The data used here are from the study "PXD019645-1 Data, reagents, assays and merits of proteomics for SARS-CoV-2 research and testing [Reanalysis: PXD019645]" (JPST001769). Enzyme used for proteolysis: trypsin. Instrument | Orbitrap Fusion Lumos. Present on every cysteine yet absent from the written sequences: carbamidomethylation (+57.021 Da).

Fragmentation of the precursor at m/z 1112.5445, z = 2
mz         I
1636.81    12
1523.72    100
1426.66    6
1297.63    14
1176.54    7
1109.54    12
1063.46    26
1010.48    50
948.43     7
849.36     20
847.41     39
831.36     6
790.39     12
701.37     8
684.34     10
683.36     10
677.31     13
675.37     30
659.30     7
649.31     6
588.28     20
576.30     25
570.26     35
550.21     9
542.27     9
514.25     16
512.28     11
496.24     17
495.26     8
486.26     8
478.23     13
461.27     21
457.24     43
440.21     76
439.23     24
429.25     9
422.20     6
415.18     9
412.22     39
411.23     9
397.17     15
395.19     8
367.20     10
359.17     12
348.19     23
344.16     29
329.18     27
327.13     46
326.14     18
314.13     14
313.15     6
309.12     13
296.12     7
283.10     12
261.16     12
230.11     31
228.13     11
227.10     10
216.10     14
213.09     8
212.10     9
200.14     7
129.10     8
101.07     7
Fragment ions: y2 +NK (261.16) | y3 +S (348.19) | y4 +L (461.27) | y5 +D (576.30) | y6 +V (675.37) | y7 +D (790.39) | y8 +G (847.41) | y9 +Y (1010.48) | y10 +V (1109.54) | y12 +ST (1297.63) | y12++ (649.31) | y13 +E (1426.66) | y14 +P (1523.72) | y15 +L (1636.81) | b2 +QT (230.11) | b3 +N (344.16) | b4 +L (457.24) | b5 +M (588.28) | b6 +L (701.37) | y1-H2O (129.10) | b2-H2O (212.10) | b2-NH3 (213.09) | b3-H2O (326.14) | b3-NH3 (327.13) | b4-H2O (439.23) | b4-NH3 (440.21) | b6-H2O (683.36) | b6-NH3 (684.34) | a1 (101.07) | a4 (429.25) | int. NL-CO (200.14) | int. TN (216.10) | int. PE (227.10) | int. NL (228.13) | int. PES-H2O (296.12) | int. PES (314.13) | int. TNL (329.18) | int. NLM (359.17) | int. PEST (415.18) | int. PESTV (514.25) | int. PESTVY (677.31)
Interpretation: QTNLMLPESTVYGDVDLSNK, 0.99
Molecular formula: C95H154N24O35S | Calculated mass: 2223.0729 Da | Intensity explained: 74% | Cleavages seen: 16 of 19 | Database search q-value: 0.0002 | Measured neutral mass: 2223.074 Da | Order not fixed by the main ion series: Q1-T2, S9-T10, N19-K20